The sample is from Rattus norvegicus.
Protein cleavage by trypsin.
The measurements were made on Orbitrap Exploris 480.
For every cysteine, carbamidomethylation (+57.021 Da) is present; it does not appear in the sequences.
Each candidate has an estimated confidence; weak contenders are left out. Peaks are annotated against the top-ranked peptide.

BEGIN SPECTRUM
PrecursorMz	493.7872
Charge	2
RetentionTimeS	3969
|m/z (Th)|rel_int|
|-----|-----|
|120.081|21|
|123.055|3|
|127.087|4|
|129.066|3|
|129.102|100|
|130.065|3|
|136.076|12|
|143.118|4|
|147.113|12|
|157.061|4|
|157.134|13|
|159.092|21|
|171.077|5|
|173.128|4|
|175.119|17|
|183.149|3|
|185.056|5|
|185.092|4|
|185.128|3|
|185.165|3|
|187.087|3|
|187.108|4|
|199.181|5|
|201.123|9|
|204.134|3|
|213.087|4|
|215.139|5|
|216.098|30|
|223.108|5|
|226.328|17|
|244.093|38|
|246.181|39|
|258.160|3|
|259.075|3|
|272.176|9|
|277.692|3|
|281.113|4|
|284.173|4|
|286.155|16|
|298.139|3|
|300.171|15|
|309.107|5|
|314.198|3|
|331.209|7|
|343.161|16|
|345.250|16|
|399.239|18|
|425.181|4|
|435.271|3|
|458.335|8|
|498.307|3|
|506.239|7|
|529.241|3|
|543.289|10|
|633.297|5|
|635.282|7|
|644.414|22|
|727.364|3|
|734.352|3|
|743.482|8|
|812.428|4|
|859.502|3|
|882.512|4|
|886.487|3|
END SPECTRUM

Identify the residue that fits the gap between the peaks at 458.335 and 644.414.
Observed 186.079, residue mass 186.079, matched to tryptophan (W).

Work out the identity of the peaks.
246.181 → y2
345.250 → y3
458.335 → y4
644.414 → y5
743.482 → y6
244.093 → b2
343.161 → b3
529.241 → b4
314.198 → y5-NH3²⁺
216.098 → a2
399.239 → int(VWL)
498.307 → int(VWLV)
159.092 → Imm-W

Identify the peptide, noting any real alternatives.
NEVWLVKV (prob. 0.99)

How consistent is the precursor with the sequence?
Calculated m/z: 493.7871; error: +0.2 ppm.

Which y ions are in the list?
y2, y3, y4, y5 and y6.

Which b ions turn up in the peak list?
b2, b3 and b4.

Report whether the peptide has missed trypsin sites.
Yes; the enzyme missed 1, after K7.